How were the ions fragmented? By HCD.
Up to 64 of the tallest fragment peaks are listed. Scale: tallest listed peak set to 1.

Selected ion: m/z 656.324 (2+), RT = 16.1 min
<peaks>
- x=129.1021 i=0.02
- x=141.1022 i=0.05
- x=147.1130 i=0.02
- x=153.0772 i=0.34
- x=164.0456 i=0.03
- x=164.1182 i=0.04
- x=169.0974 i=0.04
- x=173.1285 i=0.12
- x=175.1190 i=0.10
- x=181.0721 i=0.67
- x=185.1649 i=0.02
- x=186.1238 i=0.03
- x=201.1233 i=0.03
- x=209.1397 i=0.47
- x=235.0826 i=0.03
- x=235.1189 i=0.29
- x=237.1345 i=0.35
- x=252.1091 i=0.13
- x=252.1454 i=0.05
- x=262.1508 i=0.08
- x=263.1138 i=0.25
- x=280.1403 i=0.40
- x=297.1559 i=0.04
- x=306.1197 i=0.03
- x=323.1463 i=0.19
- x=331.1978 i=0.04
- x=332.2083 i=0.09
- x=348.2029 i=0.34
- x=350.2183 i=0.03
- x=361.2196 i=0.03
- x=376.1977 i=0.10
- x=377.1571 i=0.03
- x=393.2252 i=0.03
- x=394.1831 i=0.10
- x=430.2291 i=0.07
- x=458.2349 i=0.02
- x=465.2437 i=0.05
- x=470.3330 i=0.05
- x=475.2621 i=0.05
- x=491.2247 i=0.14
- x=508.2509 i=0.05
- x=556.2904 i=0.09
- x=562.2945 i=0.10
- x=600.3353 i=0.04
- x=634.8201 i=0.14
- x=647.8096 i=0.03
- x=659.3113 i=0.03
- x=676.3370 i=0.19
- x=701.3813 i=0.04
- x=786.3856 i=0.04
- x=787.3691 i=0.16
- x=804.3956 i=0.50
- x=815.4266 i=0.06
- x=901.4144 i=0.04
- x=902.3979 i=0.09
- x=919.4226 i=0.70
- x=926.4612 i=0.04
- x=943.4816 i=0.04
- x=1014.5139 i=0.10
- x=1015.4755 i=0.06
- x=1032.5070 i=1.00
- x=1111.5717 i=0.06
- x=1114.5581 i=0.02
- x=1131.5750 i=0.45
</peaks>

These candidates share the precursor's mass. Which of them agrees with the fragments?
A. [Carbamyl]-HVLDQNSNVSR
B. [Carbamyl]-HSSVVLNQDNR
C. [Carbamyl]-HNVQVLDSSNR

Candidate A.

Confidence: secure
Fragment ions: a1 (153.0772) | y1 (175.1190) | b1 (181.0721) | a2 (252.1454) | y2 (262.1508) | b2 (280.1403) | y3 (361.2196) | b3 (393.2252) | y4-NH3 (458.2349) | y4 (475.2621) | b4 (508.2509) | y5 (562.2945) | parent-NH3++ (647.8096) | y6-NH3 (659.3113) | y6 (676.3370) | y7-H2O (786.3856) | y7-NH3 (787.3691) | y7 (804.3956) | y8-H2O (901.4144) | y8-NH3 (902.3979) | y8 (919.4226) | y9-NH3 (1015.4755) | y9 (1032.5070) | y10-NH3 (1114.5581) | y10 (1131.5750)